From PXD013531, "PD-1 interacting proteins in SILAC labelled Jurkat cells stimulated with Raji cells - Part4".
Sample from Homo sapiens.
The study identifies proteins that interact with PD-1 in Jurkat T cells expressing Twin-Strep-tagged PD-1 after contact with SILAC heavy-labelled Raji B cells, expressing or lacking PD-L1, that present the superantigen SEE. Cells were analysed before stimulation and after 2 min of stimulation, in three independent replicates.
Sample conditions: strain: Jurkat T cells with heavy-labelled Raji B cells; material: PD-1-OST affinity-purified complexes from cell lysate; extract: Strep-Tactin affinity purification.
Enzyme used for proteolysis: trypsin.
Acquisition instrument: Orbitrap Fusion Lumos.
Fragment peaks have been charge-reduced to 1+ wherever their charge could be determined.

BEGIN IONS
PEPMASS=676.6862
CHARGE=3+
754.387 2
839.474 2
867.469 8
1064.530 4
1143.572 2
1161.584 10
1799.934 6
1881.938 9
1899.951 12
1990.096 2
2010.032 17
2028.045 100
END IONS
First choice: VEGRPGASLPPLDLQALEK, carrying a calcium ion in place of two protons (+37.947 Da) at an undetermined site, probability 0.40; alternatively none of these, probability 0.60
Measured neutral mass: 2027.037 Da
Fragment assignments:
precursor 2028.045
y10 1161.584
b18 1881.938
b9 867.469
y17 1799.934
y9 1064.530
a9 839.474
y10-18 1143.572
b8 754.387